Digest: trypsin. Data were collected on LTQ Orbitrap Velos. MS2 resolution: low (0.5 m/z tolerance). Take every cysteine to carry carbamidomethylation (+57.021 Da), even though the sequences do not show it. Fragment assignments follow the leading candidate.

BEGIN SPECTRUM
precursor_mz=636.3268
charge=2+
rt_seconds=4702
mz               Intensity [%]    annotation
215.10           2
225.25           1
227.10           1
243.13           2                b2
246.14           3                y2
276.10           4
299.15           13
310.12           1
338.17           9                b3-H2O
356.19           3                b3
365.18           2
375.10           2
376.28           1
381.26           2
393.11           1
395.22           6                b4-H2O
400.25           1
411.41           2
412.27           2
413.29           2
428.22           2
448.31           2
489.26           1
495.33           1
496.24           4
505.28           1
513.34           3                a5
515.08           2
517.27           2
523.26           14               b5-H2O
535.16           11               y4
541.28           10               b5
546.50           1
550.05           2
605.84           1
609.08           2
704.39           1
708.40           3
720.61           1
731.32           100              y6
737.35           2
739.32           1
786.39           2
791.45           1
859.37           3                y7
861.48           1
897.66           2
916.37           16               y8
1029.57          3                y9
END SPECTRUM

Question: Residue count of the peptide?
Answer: Number of residues: 11.

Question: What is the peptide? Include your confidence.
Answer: ELLGQPVCEAR
Reliability: 0.99